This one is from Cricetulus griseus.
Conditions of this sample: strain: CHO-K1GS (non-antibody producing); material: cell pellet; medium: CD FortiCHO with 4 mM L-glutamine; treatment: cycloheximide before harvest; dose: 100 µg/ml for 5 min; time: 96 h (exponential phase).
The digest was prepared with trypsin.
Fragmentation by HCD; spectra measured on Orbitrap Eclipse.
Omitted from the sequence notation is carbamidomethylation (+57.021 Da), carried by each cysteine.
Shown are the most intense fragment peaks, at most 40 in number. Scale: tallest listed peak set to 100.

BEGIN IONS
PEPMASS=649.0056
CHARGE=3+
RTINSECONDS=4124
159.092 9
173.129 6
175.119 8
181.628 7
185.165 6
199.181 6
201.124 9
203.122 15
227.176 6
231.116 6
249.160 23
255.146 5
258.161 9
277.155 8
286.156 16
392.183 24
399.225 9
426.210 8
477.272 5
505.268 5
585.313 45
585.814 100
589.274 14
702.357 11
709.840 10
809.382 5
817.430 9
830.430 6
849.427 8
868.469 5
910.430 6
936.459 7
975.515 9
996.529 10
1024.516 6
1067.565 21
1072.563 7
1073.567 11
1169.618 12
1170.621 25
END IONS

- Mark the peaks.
  255.146,y2
426.210,y4
589.274,y5
702.357,y6
849.427,y7
936.459,y8
709.840,y13(2+)
830.430,y15(2+)
286.156,b2
258.161,a2
159.092,imm W

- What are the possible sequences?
  VWIKPGAEQSFLYGNHV
Certainty: 99%

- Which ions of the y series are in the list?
  y2, y4, y5, y6, y7, y8, y13 and y15.

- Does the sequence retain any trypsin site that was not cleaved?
  No, none.

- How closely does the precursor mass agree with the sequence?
  Calculation gives m/z 649.0037, hence an error of +2.9 ppm.